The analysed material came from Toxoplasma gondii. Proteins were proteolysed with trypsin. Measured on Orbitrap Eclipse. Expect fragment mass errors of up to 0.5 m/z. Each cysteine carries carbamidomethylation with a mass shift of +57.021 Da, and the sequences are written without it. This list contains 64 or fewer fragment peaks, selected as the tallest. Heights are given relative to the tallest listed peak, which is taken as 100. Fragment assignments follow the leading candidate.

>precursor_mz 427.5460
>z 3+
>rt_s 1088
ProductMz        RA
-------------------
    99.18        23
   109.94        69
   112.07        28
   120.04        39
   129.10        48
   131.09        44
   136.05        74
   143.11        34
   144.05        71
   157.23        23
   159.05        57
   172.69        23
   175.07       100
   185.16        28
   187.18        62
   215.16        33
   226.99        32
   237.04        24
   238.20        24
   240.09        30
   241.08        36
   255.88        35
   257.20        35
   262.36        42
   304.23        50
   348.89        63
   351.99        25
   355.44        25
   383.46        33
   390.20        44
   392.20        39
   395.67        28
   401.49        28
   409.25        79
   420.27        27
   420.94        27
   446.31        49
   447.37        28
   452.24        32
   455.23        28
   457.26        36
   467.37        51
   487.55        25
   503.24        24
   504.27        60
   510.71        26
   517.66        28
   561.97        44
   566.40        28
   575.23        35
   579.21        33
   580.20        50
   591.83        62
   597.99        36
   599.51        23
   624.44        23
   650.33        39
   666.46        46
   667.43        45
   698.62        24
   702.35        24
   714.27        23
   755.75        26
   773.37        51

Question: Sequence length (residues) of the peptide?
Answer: 11 residues.

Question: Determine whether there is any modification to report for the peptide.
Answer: No reportable modification.

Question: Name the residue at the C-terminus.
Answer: R (arginine).

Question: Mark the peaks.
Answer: y1 = 175.07, y3 = 409.25, y9 2+ = 561.97, b2 = 159.05, b6 = 702.35, b6 2+ = 351.99, b7 = 773.37, b9 2+ = 510.71, y1-H2O = 157.23, a2 = 131.09, imm F = 120.04

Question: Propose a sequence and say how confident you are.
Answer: SAEREEAVFSR
Reliability: 0.98
Next best: none

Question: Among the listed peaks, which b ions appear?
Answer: b2, b6, b7 and b9.

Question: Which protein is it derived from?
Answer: Uncharacterized protein (TGME49_277710, S8ESZ0), residues 336 to 346.